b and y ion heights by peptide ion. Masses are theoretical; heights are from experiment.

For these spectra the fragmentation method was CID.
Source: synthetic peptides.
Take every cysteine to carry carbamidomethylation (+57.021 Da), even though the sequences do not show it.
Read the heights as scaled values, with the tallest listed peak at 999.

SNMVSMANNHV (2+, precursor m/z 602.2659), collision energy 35
m/z 202.08 intensiteit 90 "b2"
m/z 255.15 intensiteit 150 "y2"
m/z 333.12 intensiteit 190 "b3"
m/z 343.16 intensiteit 20 "y6^2+"
m/z 369.19 intensiteit 30 "y3"
m/z 386.67 intensiteit 40 "y7^2+"
m/z 432.19 intensiteit 270 "b4"
m/z 436.21 intensiteit 20 "y8^2+"
m/z 483.23 intensiteit 160 "y4"
m/z 501.73 intensiteit 90 "y9^2+"
m/z 519.22 intensiteit 110 "b5"
m/z 543.73 intensiteit 999 "b10^2+"
m/z 554.27 intensiteit 330 "y5"
m/z 650.26 intensiteit 40 "b6"
m/z 685.31 intensiteit 260 "y6"
m/z 721.30 intensiteit 40 "b7"
m/z 772.34 intensiteit 799 "y7"
m/z 871.41 intensiteit 270 "y8"
m/z 949.39 intensiteit 230 "b9"
m/z 1002.45 intensiteit 70 "y9"
m/z 1086.45 intensiteit 20 "b10"

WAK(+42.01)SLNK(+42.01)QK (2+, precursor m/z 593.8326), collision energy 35
m/z 258.12 intensiteit 140 "b2"
m/z 275.17 intensiteit 50 "y2"
m/z 428.23 intensiteit 679 "b3"
m/z 445.28 intensiteit 100 "y3"
m/z 456.75 intensiteit 50 "b7^2+"
m/z 465.27 intensiteit 519 "y7^2+"
m/z 500.79 intensiteit 70 "y8^2+"
m/z 515.26 intensiteit 60 "b4"
m/z 559.32 intensiteit 330 "y4"
m/z 628.35 intensiteit 70 "b5"
m/z 672.40 intensiteit 190 "y5"
m/z 742.39 intensiteit 60 "b6"
m/z 759.44 intensiteit 999 "y6"
m/z 912.49 intensiteit 50 "b7"
m/z 929.54 intensiteit 500 "y7"
m/z 1000.58 intensiteit 130 "y8"
m/z 1040.55 intensiteit 70 "b8"

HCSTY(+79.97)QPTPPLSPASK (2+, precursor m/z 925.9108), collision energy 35
m/z 298.10 intensiteit 110 "b2"
m/z 305.18 intensiteit 20 "y3"
m/z 385.13 intensiteit 30 "b3"
m/z 398.73 intensiteit 10 "y8^2+"
m/z 402.23 intensiteit 140 "y4"
m/z 489.27 intensiteit 140 "y5"
m/z 497.78 intensiteit 50 "y10^2+"
m/z 561.81 intensiteit 20 "y11^2+"
m/z 576.71 intensiteit 30 "b9^2+"
m/z 602.35 intensiteit 20 "y6"
m/z 681.78 intensiteit 80 "b11^2+"
m/z 683.33 intensiteit 10 "y12^2+"
m/z 699.40 intensiteit 60 "y7"
m/z 725.30 intensiteit 30 "b12^2+"
m/z 729.21 intensiteit 110 "b5"
m/z 773.82 intensiteit 20 "b13^2+"
m/z 777.37 intensiteit 30 "y14^2+"
m/z 796.46 intensiteit 999 "y8"
m/z 809.34 intensiteit 40 "b14^2+"
m/z 852.86 intensiteit 60 "b15^2+"
m/z 857.26 intensiteit 350 "b6"
m/z 897.50 intensiteit 70 "y9"
m/z 954.32 intensiteit 10 "b7"
m/z 994.56 intensiteit 340 "y10"
m/z 1055.37 intensiteit 330 "b8"
m/z 1122.62 intensiteit 70 "y11"
m/z 1152.42 intensiteit 30 "b9"
m/z 1249.47 intensiteit 10 "b10"
m/z 1362.55 intensiteit 180 "b11"
m/z 1365.65 intensiteit 40 "y12"
m/z 1449.59 intensiteit 90 "b12"
m/z 1466.69 intensiteit 60 "y13"
m/z 1553.72 intensiteit 240 "y14"
m/z 1617.68 intensiteit 20 "b14"

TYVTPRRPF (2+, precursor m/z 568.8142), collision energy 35
m/z 263.14 intensiteit 297 "y2"
m/z 265.12 intensiteit 843 "b2"
m/z 288.17 intensiteit 16 "y4^2+"
m/z 336.70 intensiteit 250 "y5^2+"
m/z 364.19 intensiteit 265 "b3"
m/z 387.22 intensiteit 203 "y6^2+"
m/z 419.24 intensiteit 281 "y3"
m/z 436.76 intensiteit 328 "y7^2+"
m/z 437.75 intensiteit 999 "b7^2+"
m/z 465.23 intensiteit 156 "b4"
m/z 486.27 intensiteit 359 "b8^2+"
m/z 518.29 intensiteit 265 "y8^2+"
m/z 562.29 intensiteit 31 "b5"
m/z 575.34 intensiteit 16 "y4"
m/z 672.39 intensiteit 203 "y5"
m/z 718.39 intensiteit 172 "b6"
m/z 773.44 intensiteit 172 "y6"
m/z 872.51 intensiteit 140 "y7"
m/z 874.49 intensiteit 187 "b7"
m/z 971.54 intensiteit 31 "b8"

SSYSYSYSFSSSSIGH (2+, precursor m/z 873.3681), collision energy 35
m/z 338.13 intensiteit 40 "b3"
m/z 411.19 intensiteit 20 "y8^2+"
m/z 413.21 intensiteit 200 "y4"
m/z 425.17 intensiteit 70 "b4"
m/z 454.71 intensiteit 20 "y9^2+"
m/z 500.25 intensiteit 310 "y5"
m/z 536.24 intensiteit 120 "y10^2+"
m/z 587.28 intensiteit 689 "y6"
m/z 588.23 intensiteit 240 "b5"
m/z 661.29 intensiteit 80 "y12^2+"
m/z 674.31 intensiteit 999 "y7"
m/z 675.26 intensiteit 400 "b6"
m/z 704.80 intensiteit 70 "y13^2+"
m/z 786.34 intensiteit 290 "y14^2+"
m/z 821.38 intensiteit 729 "y8"
m/z 829.85 intensiteit 450 "y15^2+"
m/z 838.33 intensiteit 210 "b7"
m/z 908.41 intensiteit 739 "y9"
m/z 925.36 intensiteit 130 "b8"
m/z 1071.47 intensiteit 360 "y10"
m/z 1072.43 intensiteit 270 "b9"
m/z 1158.51 intensiteit 460 "y11"
m/z 1159.46 intensiteit 440 "b10"
m/z 1246.49 intensiteit 30 "b11"
m/z 1321.57 intensiteit 120 "y12"
m/z 1408.60 intensiteit 40 "y13"

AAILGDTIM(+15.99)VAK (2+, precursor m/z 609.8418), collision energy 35
m/z 218.15 intensiteit 30 "y2"
m/z 256.17 intensiteit 280 "b3"
m/z 317.22 intensiteit 50 "y3"
m/z 369.25 intensiteit 230 "b4"
m/z 426.27 intensiteit 70 "b5"
m/z 464.25 intensiteit 100 "y4"
m/z 482.26 intensiteit 30 "y9^2+"
m/z 538.80 intensiteit 290 "y10^2+"
m/z 541.30 intensiteit 30 "b6"
m/z 577.34 intensiteit 70 "y5"
m/z 642.35 intensiteit 50 "b7"
m/z 678.39 intensiteit 50 "y6"
m/z 755.43 intensiteit 50 "b8"
m/z 793.41 intensiteit 170 "y7"
m/z 850.43 intensiteit 999 "y8"
m/z 902.47 intensiteit 60 "b9"
m/z 963.52 intensiteit 340 "y9"
m/z 1001.53 intensiteit 80 "b10"
m/z 1072.57 intensiteit 120 "b11"
m/z 1076.60 intensiteit 10 "y10"

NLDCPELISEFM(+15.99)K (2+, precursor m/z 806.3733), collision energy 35
m/z 228.13 intensiteit 20 "b2"
m/z 294.15 intensiteit 20 "y2"
m/z 343.16 intensiteit 70 "b3"
m/z 441.22 intensiteit 90 "y3"
m/z 442.23 intensiteit 20 "y7^2+"
m/z 503.19 intensiteit 160 "b4"
m/z 506.75 intensiteit 10 "y8^2+"
m/z 555.28 intensiteit 50 "y9^2+"
m/z 570.26 intensiteit 130 "y4"
m/z 600.24 intensiteit 10 "b5"
m/z 635.30 intensiteit 180 "y10^2+"
m/z 657.29 intensiteit 999 "y5"
m/z 692.81 intensiteit 100 "y11^2+"
m/z 729.29 intensiteit 70 "b6"
m/z 749.35 intensiteit 100 "y12^2+"
m/z 770.38 intensiteit 290 "y6"
m/z 842.37 intensiteit 100 "b7"
m/z 883.46 intensiteit 100 "y7"
m/z 955.46 intensiteit 420 "b8"
m/z 1012.50 intensiteit 40 "y8"
m/z 1042.49 intensiteit 50 "b9"
m/z 1109.55 intensiteit 899 "y9"
m/z 1171.53 intensiteit 60 "b10"
m/z 1269.59 intensiteit 300 "y10"
m/z 1318.60 intensiteit 20 "b11"
m/z 1384.61 intensiteit 380 "y11"
m/z 1465.63 intensiteit 40 "b12"

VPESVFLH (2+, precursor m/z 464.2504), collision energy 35
m/z 156.08 intensiteit 40 "y1"
m/z 197.13 intensiteit 30 "b2"
m/z 269.16 intensiteit 10 "y2"
m/z 326.17 intensiteit 20 "b3"
m/z 414.72 intensiteit 999 "y7^2+"
m/z 416.23 intensiteit 40 "y3"
m/z 515.30 intensiteit 10 "y4"
m/z 602.33 intensiteit 60 "y5"
m/z 731.37 intensiteit 100 "y6"
m/z 772.42 intensiteit 20 "b7"
m/z 828.43 intensiteit 40 "y7"

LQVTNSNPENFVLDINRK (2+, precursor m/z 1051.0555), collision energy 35
m/z 341.22 intensiteit 30 "b3"
m/z 417.26 intensiteit 80 "y3"
m/z 442.27 intensiteit 10 "b4"
m/z 530.34 intensiteit 360 "y4"
m/z 556.31 intensiteit 20 "b5"
m/z 624.34 intensiteit 10 "y10^2+"
m/z 643.34 intensiteit 30 "b6"
m/z 645.37 intensiteit 220 "y5"
m/z 672.87 intensiteit 20 "y11^2+"
m/z 729.89 intensiteit 40 "y12^2+"
m/z 757.38 intensiteit 50 "b7"
m/z 758.45 intensiteit 270 "y6"
m/z 773.40 intensiteit 20 "y13^2+"
m/z 830.43 intensiteit 40 "y14^2+"
m/z 854.44 intensiteit 10 "b8"
m/z 857.52 intensiteit 180 "y7"
m/z 880.95 intensiteit 150 "y15^2+"
m/z 930.48 intensiteit 230 "y16^2+"
m/z 978.00 intensiteit 60 "b17^2+"
m/z 983.48 intensiteit 40 "b9"
m/z 994.51 intensiteit 30 "y17^2+"
m/z 1004.59 intensiteit 140 "y8"
m/z 1097.52 intensiteit 30 "b10"
m/z 1118.63 intensiteit 210 "y9"
m/z 1244.59 intensiteit 50 "b11"
m/z 1247.67 intensiteit 50 "y10"
m/z 1343.66 intensiteit 90 "b12"
m/z 1344.73 intensiteit 999 "y11"
m/z 1456.74 intensiteit 50 "b13"
m/z 1458.77 intensiteit 210 "y12"
m/z 1545.80 intensiteit 150 "y13"
m/z 1571.77 intensiteit 190 "b14"
m/z 1659.84 intensiteit 140 "y14"
m/z 1684.85 intensiteit 40 "b15"
m/z 1760.89 intensiteit 110 "y15"
m/z 1798.90 intensiteit 20 "b16"
m/z 1859.96 intensiteit 70 "y16"

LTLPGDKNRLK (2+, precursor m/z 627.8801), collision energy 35
m/z 215.14 intensiteit 20 "b2"
m/z 260.20 intensiteit 20 "y2"
m/z 415.75 intensiteit 10 "y7^2+"
m/z 416.30 intensiteit 40 "y3"
m/z 464.27 intensiteit 999 "y8^2+"
m/z 482.30 intensiteit 20 "b5"
m/z 498.29 intensiteit 50 "b9^2+"
m/z 520.81 intensiteit 440 "y9^2+"
m/z 530.34 intensiteit 80 "y4"
m/z 554.83 intensiteit 160 "b10^2+"
m/z 571.34 intensiteit 310 "y10^2+"
m/z 597.32 intensiteit 140 "b6"
m/z 658.44 intensiteit 270 "y5"
m/z 773.46 intensiteit 30 "y6"
m/z 830.48 intensiteit 60 "y7"
m/z 839.46 intensiteit 10 "b8"
m/z 927.54 intensiteit 559 "y8"
m/z 995.56 intensiteit 30 "b9"
m/z 1040.62 intensiteit 50 "y9"
m/z 1108.65 intensiteit 30 "b10"

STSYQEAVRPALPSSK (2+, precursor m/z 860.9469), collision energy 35
m/z 321.18 intensiteit 30 "y3"
m/z 418.23 intensiteit 470 "y4"
m/z 439.18 intensiteit 20 "b4"
m/z 477.79 intensiteit 20 "y9^2+"
m/z 511.75 intensiteit 10 "b9^2+"
m/z 513.31 intensiteit 30 "y10^2+"
m/z 531.31 intensiteit 70 "y5"
m/z 567.24 intensiteit 20 "b5"
m/z 577.83 intensiteit 20 "y11^2+"
m/z 602.35 intensiteit 30 "y6"
m/z 641.86 intensiteit 60 "y12^2+"
m/z 652.34 intensiteit 10 "b12^2+"
m/z 696.28 intensiteit 50 "b6"
m/z 699.40 intensiteit 390 "y7"
m/z 700.86 intensiteit 110 "b13^2+"
m/z 723.39 intensiteit 140 "y13^2+"
m/z 744.38 intensiteit 10 "b14^2+"
m/z 767.32 intensiteit 290 "b7"
m/z 787.89 intensiteit 20 "b15^2+"
m/z 817.43 intensiteit 60 "y15^2+"
m/z 855.50 intensiteit 100 "y8"
m/z 954.57 intensiteit 180 "y9"
m/z 1022.49 intensiteit 470 "b9"
m/z 1025.61 intensiteit 270 "y10"
m/z 1119.54 intensiteit 20 "b10"
m/z 1154.65 intensiteit 230 "y11"
m/z 1190.58 intensiteit 110 "b11"
m/z 1282.71 intensiteit 80 "y12"
m/z 1303.66 intensiteit 999 "b12"
m/z 1445.77 intensiteit 20 "y13"
m/z 1487.75 intensiteit 60 "b14"
m/z 1532.81 intensiteit 10 "y14"
m/z 1574.78 intensiteit 40 "b15"

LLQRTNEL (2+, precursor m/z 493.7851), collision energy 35
m/z 227.18 intensiteit 350 "b2"
m/z 261.14 intensiteit 40 "y2"
m/z 355.23 intensiteit 90 "b3"
m/z 363.72 intensiteit 110 "b6^2+"
m/z 375.19 intensiteit 40 "y3"
m/z 380.70 intensiteit 90 "y6^2+"
m/z 428.24 intensiteit 999 "b7^2+"
m/z 437.24 intensiteit 210 "y7^2+"
m/z 476.24 intensiteit 340 "y4"
m/z 511.34 intensiteit 110 "b4"
m/z 612.38 intensiteit 120 "b5"
m/z 632.34 intensiteit 230 "y5"
m/z 726.43 intensiteit 320 "b6"
m/z 760.39 intensiteit 959 "y6"
m/z 855.47 intensiteit 250 "b7"
m/z 873.48 intensiteit 80 "y7"

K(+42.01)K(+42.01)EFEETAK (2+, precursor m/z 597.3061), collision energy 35
m/z 218.15 intensiteit 30 "y2"
m/z 319.20 intensiteit 90 "y3"
m/z 341.22 intensiteit 300 "b2"
m/z 448.24 intensiteit 130 "y4"
m/z 470.26 intensiteit 180 "b3"
m/z 512.25 intensiteit 10 "y8^2+"
m/z 577.28 intensiteit 110 "y5"
m/z 617.33 intensiteit 50 "b4"
m/z 724.35 intensiteit 290 "y6"
m/z 746.37 intensiteit 80 "b5"
m/z 853.39 intensiteit 999 "y7"
m/z 875.41 intensiteit 60 "b6"
m/z 976.46 intensiteit 30 "b7"
m/z 1023.50 intensiteit 120 "y8"
m/z 1047.50 intensiteit 60 "b8"